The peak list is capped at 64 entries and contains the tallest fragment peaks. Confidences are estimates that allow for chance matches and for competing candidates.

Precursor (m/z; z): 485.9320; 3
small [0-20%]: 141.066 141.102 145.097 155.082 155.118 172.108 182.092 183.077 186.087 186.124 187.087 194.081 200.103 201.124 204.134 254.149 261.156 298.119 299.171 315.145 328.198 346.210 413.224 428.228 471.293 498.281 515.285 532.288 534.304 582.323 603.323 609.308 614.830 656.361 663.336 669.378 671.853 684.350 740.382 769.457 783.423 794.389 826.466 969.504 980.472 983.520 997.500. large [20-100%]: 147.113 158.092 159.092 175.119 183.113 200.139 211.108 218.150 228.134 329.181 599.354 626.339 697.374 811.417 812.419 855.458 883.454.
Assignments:
mz,ion
147.113,y(1) +K
218.150,y(2) +A
346.210,y(3) +Q
532.288,y(4) +W
603.323,y(5) +A
515.285,y(9)²⁺
614.830,y(11)²⁺ +AQ
671.853,y(12)²⁺ +N
228.134,b(2) +LN
299.171,b(3) +A
201.124,y(2)-NH3
328.198,y(3)-H2O
329.181,y(3)-NH3
663.336,y(12)-NH3²⁺
211.108,b(2)-NH3
200.139,a(2)
413.224,internal AQGR
159.092,imm. W
What it could be:
- LNAQGRVNAWQAK	almost certain
Precursor error: -0.1 ppm | Bond coverage: 9 of 12 | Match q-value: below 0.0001 | Measured neutral mass: 1454.774 Da | Order taken from the database: G5-N8

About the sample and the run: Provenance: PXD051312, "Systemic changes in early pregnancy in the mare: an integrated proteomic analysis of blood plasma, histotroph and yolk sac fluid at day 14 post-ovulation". Species of origin: Equus caballus. Digested with trypsin. The fragments were produced by HCD.